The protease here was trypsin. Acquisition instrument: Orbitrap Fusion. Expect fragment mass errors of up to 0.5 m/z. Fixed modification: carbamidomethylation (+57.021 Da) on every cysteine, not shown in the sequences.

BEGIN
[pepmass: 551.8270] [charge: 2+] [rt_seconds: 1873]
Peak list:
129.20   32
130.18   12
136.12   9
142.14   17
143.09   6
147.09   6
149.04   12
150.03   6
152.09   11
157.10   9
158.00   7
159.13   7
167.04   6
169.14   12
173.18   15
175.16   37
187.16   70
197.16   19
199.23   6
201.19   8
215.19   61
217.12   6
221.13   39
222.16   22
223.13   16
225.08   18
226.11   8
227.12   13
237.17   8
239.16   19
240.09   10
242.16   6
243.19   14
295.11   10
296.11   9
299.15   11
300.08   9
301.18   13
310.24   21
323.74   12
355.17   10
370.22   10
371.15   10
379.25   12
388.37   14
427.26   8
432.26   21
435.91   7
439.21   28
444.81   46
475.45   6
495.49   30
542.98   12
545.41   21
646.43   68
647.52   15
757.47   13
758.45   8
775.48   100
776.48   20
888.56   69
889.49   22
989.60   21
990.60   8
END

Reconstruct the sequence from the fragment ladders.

The neutral mass is 1101.639 Da for the 2+ precursor at m/z 551.8270.

Series: y; read from: C-terminus; start: water plus a proton (19.018):
y1 175.16: +156.14 = R
y3 432.26: +257.10 = a gap consistent with A + W, or C(+57.02) + P, or E + K/Q, or R + T
y4 545.41: +113.15 = L/I
y5 646.43: +101.02 = T
y6 775.48: +129.05 = E
y7 888.56: +113.08 = L/I
y8 989.60: +101.04 = T
End of the y ladder to MH+: 113.05 = L/I

Putting the steps together: LTLETL[gap 257.10]R. This is not a full sequence. Leu and Ile weigh the same, so both are written L.

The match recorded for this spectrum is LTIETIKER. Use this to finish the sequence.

The gap of 257.10 is KE, calculated 257.138.
Total: 1101.639 Da calculated, 1101.639 Da from the precursor.

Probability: 99%
Peaks accounted for: 157.10 (y1-H2O), 175.16 (y1), 187.16 (a2), 197.16 (b2-H2O), 215.19 (b2), 310.24 (b3-H2O), 323.74 (y5++), 388.37 (y6++), 432.26 (y3), 435.91 (y7-H2O++), 439.21 (b4-H2O), 444.81 (y7++), 495.49 (y8++), 542.98 (precursor-H2O++), 545.41 (y4), 646.43 (y5), 647.52 (y5 13C), 757.47 (y6-H2O), 775.48 (y6), 776.48 (y6 13C), 888.56 (y7), 889.49 (y7 13C), 989.60 (y8), 990.60 (y8 13C)